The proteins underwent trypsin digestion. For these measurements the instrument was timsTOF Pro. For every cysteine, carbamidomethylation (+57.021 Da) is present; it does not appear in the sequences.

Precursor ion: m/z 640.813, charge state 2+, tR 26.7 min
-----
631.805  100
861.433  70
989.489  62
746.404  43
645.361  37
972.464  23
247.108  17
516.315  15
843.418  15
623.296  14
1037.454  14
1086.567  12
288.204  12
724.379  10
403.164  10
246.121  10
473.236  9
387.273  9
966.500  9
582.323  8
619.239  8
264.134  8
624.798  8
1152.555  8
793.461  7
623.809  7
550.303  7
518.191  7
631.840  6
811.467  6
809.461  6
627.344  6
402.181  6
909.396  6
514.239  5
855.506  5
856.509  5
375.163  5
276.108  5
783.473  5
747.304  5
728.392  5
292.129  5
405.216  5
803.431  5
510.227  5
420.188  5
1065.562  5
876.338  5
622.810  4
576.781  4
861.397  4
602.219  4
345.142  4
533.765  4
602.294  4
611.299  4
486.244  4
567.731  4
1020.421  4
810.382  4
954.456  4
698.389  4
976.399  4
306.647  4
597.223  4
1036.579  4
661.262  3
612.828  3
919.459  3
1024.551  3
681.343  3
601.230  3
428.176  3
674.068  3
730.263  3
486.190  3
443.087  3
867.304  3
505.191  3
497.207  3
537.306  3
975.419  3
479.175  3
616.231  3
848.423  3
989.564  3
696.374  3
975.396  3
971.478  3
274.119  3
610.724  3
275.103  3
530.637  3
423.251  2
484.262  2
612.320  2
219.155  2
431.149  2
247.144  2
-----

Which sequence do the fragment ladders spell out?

The 2+ precursor at m/z 640.813 corresponds to a neutral mass of 1279.611 Da.

y series, read from the C-terminus, starting from water plus a proton (19.018):
y2 288.204: +269.186 = a mass that would fit L/I + R
y3 387.273: +99.069 = V
y4 516.315: +129.042 = E
y5 645.361: +129.046 = E
y6 746.404: +101.043 = T
y7 861.433: +115.029 = D
y8 989.489: +128.056 = Q
y9 1152.555: +163.066 = Y
Between the last y ion and the whole peptide (MH+): 128.06 = Q

b-ion ladder, read starting at the N-terminus, from a single proton (1.007):
b2 292.129: +291.122 = a mass that would fit Q + Y
b3 420.188: +128.059 = Q

Putting the steps together: QYQDTEEV[269.186 Da]. This is not a full sequence.

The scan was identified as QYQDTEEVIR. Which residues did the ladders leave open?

269.186 Da is IR, whose residues add up to 269.185.
Whole peptide: calculated 1279.604 Da, measured 1279.611.

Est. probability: 99%
Peak annotations: 264.134 a2; 274.119 b2-H2O; 275.103 b2-NH3; 288.204 y2; 292.129 b2; 345.142 int QDT; 387.273 y3; 402.181 b3-H2O; 403.164 b3-NH3; 420.188 b3; 486.244 y8-H2O++; 516.315 y4; 518.191 b4-NH3; 576.781 y9++; 619.239 b5-NH3; 627.344 y5-H2O; 631.805 precursor-H2O++; 645.361 y5; 728.392 y6-H2O; 746.404 y6; 843.418 y7-H2O; 861.433 y7; 876.338 b7-H2O; 971.478 y8-H2O; 972.464 y8-NH3; 976.399 b8-NH3; 989.489 y8; 1152.555 y9